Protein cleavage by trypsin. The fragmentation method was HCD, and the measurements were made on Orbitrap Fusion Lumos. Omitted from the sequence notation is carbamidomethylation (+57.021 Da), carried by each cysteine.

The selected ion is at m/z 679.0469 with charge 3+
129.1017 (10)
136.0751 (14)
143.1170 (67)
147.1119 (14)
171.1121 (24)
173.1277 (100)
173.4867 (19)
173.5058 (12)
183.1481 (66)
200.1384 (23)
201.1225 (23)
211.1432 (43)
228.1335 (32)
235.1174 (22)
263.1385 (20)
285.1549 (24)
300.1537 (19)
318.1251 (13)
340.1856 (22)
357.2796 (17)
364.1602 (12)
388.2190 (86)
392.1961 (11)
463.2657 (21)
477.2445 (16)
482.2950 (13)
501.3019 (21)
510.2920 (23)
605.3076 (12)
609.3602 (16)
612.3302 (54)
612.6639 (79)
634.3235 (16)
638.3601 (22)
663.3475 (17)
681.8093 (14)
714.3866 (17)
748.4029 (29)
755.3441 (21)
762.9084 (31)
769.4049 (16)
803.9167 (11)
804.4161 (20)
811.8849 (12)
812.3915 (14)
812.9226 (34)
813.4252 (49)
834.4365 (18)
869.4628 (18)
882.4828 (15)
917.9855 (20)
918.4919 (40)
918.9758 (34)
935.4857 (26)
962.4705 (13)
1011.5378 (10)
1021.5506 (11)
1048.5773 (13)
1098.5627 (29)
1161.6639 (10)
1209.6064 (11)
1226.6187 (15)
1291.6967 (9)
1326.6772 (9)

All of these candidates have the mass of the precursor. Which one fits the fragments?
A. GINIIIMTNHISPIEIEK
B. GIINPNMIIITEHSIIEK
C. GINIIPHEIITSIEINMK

Which one? C, GINIIPHEIITSIEINMK.

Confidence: almost certain, 99%
Peak identities:
m/z 143.1170: a(2)+
m/z 762.9084: y(13)++
m/z 935.4857: y(8)+
m/z 171.1121: b(2)+
m/z 285.1549: b(3)+
m/z 834.4365: y(7)+
m/z 714.3866: y(12)++
m/z 634.3235: y(5)+
m/z 147.1119: y(1)+
m/z 1048.5773: y(9)+
m/z 392.1961: y(3)+
m/z 1161.6639: y(10)+
m/z 129.1017: y(1)-H2O+
Probable co-eluting peptide: SIPLEGLVQSELMHLPSGK [z=3] - b(2)+ 201.1225, y(4)+ 388.2190, y(5)+ 501.3019, y(6)+ 638.3601, y(7)+ 769.4049, y(8)+ 882.4828, y(10)+ 1098.5627, y(11)+ 1226.6187